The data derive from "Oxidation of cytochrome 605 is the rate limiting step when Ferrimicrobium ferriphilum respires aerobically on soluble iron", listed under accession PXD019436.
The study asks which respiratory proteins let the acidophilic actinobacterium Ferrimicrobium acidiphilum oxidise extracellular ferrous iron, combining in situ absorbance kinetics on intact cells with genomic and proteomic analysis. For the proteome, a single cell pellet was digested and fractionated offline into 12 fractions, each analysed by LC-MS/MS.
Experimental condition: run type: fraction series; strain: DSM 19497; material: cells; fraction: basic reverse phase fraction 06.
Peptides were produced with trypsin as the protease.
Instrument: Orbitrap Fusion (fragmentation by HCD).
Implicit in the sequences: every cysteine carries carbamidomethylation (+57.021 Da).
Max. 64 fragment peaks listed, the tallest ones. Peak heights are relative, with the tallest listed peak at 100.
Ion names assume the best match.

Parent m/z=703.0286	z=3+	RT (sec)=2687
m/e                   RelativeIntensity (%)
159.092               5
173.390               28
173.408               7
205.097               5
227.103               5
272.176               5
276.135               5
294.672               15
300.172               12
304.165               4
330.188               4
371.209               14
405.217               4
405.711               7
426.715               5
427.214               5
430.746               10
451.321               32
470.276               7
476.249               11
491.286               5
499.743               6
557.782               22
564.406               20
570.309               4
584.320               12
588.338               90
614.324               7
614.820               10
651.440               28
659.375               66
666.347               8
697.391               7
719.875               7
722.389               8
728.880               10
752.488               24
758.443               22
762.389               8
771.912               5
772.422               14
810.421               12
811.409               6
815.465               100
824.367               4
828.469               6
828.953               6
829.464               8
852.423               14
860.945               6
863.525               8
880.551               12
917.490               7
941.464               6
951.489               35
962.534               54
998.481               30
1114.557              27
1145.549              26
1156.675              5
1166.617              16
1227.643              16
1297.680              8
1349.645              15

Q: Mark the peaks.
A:
mz,ion
491.286,y5
588.338,y6 +P
294.672,y6++
659.375,y7 +A
330.188,y7++
758.443,y8 +V
815.465,y9 +G
962.534,y10 +F
1166.617,y12 +GF
1297.680,y13 +M
762.389,y15++ +PE
300.172,b2 +LW
371.209,b3 +A
470.276,b4 +V
584.320,b5 +N
810.421,b7 +PE
941.464,b8 +M
998.481,b9 +G
1145.549,b10 +F
1349.645,b12 +FG
272.176,a2
205.097,int(GF)
227.103,int(PE)
304.165,int(FGV)
159.092,imm. W

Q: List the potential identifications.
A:
1. LWAVNPEMGFFGVAPGTSVK, firm, 99%

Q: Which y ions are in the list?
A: y5, y6, y7, y8, y9, y10, y12, y13 and y15.

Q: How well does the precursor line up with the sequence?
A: We calculate m/z 703.0276, so the error is +1.5 ppm.